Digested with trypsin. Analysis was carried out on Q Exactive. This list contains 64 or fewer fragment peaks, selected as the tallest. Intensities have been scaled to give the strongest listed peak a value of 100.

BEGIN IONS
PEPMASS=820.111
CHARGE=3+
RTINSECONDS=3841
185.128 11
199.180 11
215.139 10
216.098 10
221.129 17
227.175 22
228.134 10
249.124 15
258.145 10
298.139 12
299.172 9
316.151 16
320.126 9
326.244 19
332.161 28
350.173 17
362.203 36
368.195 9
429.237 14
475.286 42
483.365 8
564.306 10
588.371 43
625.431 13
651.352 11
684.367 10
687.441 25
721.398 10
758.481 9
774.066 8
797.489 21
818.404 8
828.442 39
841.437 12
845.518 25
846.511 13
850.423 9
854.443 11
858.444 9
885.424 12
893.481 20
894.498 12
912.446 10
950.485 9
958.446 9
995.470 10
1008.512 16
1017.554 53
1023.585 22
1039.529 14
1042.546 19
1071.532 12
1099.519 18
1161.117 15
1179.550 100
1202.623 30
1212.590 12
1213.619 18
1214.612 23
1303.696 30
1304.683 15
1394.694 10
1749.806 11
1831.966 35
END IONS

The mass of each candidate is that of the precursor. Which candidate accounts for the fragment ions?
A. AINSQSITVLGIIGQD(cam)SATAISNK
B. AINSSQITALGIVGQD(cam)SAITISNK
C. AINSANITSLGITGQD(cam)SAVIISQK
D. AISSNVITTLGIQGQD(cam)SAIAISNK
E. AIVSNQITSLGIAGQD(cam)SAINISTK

Answer: C

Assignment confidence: highly likely
Assigned peaks:
362.203	y3
475.286	y4
588.371	y5
687.441	y6
758.481	y7
845.518	y8
1017.554	y9
1202.623	y11
1303.696	y12
185.128	b2
299.172	b3
684.367	b7
1042.546	b11
258.145	y2-NH3
564.306	y10-H2O++
828.442	y16-H2O++
368.195	b4-H2O
854.443	b9-H2O
326.244	internal VII